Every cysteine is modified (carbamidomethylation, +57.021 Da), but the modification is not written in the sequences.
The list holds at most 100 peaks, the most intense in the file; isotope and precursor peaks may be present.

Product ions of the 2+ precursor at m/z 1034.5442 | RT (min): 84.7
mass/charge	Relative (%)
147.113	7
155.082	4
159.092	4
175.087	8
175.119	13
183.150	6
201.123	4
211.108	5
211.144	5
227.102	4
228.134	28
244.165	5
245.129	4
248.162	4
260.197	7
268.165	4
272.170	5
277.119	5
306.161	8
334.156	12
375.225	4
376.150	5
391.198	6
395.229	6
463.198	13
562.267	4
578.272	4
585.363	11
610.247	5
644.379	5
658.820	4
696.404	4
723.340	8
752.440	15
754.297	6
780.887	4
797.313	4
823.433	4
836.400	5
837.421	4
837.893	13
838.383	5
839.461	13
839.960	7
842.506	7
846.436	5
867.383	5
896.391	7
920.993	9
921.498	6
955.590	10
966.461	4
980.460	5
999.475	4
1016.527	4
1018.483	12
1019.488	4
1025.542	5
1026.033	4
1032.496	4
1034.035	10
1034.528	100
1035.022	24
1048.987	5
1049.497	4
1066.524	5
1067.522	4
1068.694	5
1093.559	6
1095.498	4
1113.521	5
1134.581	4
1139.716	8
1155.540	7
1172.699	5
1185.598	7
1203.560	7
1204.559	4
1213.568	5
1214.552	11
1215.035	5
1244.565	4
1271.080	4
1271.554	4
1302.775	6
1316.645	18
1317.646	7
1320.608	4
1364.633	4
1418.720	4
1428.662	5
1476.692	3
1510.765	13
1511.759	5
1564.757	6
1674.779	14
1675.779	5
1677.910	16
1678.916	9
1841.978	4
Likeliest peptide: VQYPDYYAIIKEPIDLK 90%
PTMs: none; Molecular formula: C99H150N20O28; Calculated monoisotopic mass: 2067.0928 Da; Matched intensity: 25%; Cleavages seen: 10 of 16; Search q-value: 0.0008; Observed mass: 2067.074 Da
Marked peaks: 228.134 b2, 1677.910 y14, 839.461 y14++, 585.363 y5, 955.590 y8, 920.993 y15++, 1678.916 y14 M+1, 723.340 int(PDYYAI), 1139.716 y10, 147.113 y1, 842.506 y7, 839.960 y14++ M+1, 260.197 y2, 921.498 y15++ M+1, 1302.775 y11, 391.198 b3, 376.150 int(YPD), 1025.542 precursor-H2O++, 1113.521 b9, 211.108 b2-NH3, 1095.498 b9-H2O, 696.404 y6-H2O, 375.225 y3

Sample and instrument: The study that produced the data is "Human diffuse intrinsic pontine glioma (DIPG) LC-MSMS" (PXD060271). Source organism: Homo sapiens. Experimental condition: material: cells; extract: anti-Flag immunoprecipitation. The proteins were cleaved with trypsin. Mass spectrometer: Q Exactive HF. Fragmentation method: HCD.